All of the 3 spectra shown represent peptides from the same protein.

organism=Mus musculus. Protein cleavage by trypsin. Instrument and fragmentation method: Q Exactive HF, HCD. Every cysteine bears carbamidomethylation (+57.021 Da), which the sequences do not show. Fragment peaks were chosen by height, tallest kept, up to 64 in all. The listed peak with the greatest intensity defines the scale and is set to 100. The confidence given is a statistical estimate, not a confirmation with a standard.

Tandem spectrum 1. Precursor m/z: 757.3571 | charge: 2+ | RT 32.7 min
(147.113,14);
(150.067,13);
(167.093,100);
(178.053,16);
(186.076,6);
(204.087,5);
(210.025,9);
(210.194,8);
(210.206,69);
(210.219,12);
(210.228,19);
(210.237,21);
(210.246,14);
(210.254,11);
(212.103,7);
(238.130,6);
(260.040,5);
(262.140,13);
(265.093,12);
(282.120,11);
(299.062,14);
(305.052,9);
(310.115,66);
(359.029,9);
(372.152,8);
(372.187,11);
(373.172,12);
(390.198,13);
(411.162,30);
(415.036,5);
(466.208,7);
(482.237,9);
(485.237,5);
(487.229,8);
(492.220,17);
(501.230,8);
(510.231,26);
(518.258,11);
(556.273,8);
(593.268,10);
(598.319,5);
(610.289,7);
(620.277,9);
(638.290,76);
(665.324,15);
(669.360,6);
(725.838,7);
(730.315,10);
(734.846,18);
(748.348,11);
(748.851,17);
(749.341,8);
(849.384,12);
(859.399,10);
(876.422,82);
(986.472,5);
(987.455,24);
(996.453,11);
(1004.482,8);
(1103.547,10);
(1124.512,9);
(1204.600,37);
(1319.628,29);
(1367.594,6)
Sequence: GHDTVQPNFQQDK
Match probability: 99%
Runners-up: none close
Annotated peaks: y1 at 147.113 | a2 at 167.093 | internal PN at 212.103 | y2 at 262.140 | a3 at 282.120 | b3 at 310.115 | internal QQD at 372.152 | y3-H2O at 372.187 | y3-NH3 at 373.172 | y3 at 390.198 | b4 at 411.162 | a5 at 482.237 | internal QPNF at 487.229 | b5-H2O at 492.220 | y4-NH3 at 501.230 | b5 at 510.231 | y4 at 518.258 | b6-H2O at 620.277 | b6 at 638.290 | y5 at 665.324 | internal PNFQQD at 730.315 | precursor-H2O²⁺ at 748.348 | precursor-H2O²⁺ iso1 at 748.851 | b8 at 849.384 | y7-NH3 at 859.399 | y7 at 876.422 | y8-H2O at 986.472 | y8-NH3 at 987.455 | b9 at 996.453 | y8 at 1004.482 | y9 at 1103.547 | b10 at 1124.512 | y10 at 1204.600 | y11 at 1319.628 | b12 at 1367.594

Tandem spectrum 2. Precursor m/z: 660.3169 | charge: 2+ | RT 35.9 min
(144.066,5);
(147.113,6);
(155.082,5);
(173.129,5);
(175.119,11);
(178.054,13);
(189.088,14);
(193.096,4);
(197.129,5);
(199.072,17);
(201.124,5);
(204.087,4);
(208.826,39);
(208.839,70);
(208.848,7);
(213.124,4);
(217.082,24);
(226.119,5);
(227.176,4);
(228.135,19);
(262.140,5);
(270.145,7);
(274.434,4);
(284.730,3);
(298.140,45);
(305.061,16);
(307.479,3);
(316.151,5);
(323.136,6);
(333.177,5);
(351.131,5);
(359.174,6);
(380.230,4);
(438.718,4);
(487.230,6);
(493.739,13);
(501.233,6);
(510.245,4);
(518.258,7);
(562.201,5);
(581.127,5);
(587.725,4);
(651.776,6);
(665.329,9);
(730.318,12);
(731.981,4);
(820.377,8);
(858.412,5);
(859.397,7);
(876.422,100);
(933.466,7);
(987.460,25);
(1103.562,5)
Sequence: DTVQPNFQQDK
Match probability: 99%
Runners-up: none close
Annotated peaks: y1 at 147.113 | internal TV-CO at 173.129 | a2 at 189.088 | b2-H2O at 199.072 | internal TV at 201.124 | b2 at 217.082 | internal QP at 226.119 | internal VQ at 228.135 | y2 at 262.140 | b3-H2O at 298.140 | b3 at 316.151 | internal PNF at 359.174 | y7²⁺ at 438.718 | internal QPNF at 487.230 | y8-H2O²⁺ at 493.739 | y4-NH3 at 501.233 | y4 at 518.258 | y5 at 665.329 | internal PNFQQD at 730.318 | y7-H2O at 858.412 | y7-NH3 at 859.397 | y7 at 876.422 | y8-NH3 at 987.460 | y9 at 1103.562

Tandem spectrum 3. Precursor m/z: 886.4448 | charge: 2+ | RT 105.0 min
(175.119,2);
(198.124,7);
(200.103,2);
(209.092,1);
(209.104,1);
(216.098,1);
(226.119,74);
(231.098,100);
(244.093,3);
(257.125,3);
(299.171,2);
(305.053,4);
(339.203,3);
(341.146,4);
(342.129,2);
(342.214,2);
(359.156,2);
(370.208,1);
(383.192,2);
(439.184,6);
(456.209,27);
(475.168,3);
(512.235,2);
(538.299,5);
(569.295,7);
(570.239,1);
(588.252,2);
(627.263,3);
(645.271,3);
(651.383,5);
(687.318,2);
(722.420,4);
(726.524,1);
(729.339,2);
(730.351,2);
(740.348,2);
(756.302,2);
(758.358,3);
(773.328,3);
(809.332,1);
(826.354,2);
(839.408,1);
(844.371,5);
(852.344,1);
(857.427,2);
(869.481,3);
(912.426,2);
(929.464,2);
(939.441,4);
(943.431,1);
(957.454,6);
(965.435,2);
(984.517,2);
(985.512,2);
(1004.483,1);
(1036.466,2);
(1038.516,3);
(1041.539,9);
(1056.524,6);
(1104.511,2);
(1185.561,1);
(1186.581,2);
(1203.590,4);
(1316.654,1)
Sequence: AQGLTEEDIVFLPQPD
Match probability: 99%
Runners-up: none close
Annotated peaks: internal PQ-CO at 198.124 | b2 at 200.103 | internal PQ at 226.119 | y2 at 231.098 | b3 at 257.125 | internal QGL at 299.171 | internal LPQ at 339.203 | y3-H2O at 341.146 | y3-NH3 at 342.129 | a4 at 342.214 | y3 at 359.156 | b4 at 370.208 | y4-NH3 at 439.184 | y4 at 456.209 | internal TEED at 475.168 | y5 at 569.295 | b7 at 729.339 | b8-H2O at 826.354 | b8 at 844.371 | a9 at 929.464 | b9-H2O at 939.441 | b9 at 957.454 | b10-H2O at 1038.516 | b10 at 1056.524 | b11 at 1203.590

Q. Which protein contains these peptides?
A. Prostaglandin-H2 D-isomerase (Ptgds, O09114).

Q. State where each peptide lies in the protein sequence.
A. GHDTVQPNFQQDK (26-38), DTVQPNFQQDK (28-38), AQGLTEEDIVFLPQPD (169-184).

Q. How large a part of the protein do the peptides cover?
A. 29 of its 189 residues (15%).